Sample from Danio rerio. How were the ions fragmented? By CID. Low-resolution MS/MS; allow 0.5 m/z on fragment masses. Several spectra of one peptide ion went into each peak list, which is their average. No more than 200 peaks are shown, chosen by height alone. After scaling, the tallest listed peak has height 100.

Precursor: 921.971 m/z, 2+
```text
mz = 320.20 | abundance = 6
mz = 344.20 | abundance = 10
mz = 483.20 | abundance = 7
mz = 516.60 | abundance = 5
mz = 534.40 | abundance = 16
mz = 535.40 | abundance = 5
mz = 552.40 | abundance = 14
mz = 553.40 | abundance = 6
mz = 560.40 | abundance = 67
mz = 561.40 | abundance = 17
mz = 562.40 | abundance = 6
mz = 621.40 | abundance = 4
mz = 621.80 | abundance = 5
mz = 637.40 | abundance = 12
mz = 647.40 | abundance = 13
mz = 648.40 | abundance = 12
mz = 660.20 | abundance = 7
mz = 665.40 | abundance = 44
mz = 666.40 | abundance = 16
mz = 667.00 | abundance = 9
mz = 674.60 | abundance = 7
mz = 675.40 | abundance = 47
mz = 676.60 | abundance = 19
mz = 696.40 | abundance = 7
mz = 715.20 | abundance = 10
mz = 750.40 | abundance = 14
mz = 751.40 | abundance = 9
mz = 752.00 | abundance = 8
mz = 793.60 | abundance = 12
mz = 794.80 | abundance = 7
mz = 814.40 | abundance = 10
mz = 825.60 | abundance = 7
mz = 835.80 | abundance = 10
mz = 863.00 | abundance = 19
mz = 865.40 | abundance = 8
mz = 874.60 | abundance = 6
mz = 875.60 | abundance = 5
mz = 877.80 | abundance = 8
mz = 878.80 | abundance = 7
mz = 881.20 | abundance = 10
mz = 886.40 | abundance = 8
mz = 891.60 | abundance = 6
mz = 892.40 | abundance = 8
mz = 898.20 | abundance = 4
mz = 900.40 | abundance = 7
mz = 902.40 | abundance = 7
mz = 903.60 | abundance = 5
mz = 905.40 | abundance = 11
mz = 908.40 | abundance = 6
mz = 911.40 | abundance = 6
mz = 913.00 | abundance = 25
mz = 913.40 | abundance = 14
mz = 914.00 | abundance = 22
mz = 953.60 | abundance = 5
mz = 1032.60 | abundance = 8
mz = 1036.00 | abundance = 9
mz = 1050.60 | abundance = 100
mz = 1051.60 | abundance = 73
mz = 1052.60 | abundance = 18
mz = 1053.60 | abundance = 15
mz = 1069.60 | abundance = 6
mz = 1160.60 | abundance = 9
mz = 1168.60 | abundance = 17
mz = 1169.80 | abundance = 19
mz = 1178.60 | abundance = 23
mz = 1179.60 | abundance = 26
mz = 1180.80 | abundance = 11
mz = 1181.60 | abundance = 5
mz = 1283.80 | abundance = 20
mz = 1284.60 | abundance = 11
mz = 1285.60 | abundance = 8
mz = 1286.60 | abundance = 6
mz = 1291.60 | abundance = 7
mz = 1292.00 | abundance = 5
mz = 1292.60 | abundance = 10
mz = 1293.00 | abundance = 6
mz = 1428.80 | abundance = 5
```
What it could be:
#1 TLEAHLKPYDDGLQSR (high)
Elemental formula: C80H127N23O27 | Calculated monoisotopic mass: 1841.9272 Da | Residues the ladder does not order: T1-E3, Y9-D10, G12-R16
Peaks accounted for: 560.40 [y5], 675.40 [y6], 953.60 [y8], 1050.60 [y9], 1178.60 [y10], 1291.60 [y11], 1428.80 [y12], 715.20 [y12 2+], 750.40 [y13 2+], 344.20 [b3], 552.40 [b5], 665.40 [b6], 793.60 [b7], 1168.60 [b10], 1283.80 [b11], 1032.60 [y9-H2O], 1160.60 [y10-H2O], 534.40 [b5-H2O], 647.40 [b6-H2O], 637.40 [a6], 913.00 [parent-H2O 2+], 535.40 [b5-H2O 13C], 553.40 [b5 13C], 561.40 [y5 13C], 666.40 [b6 13C], 676.60 [y6 13C], 1051.60 [y9 13C]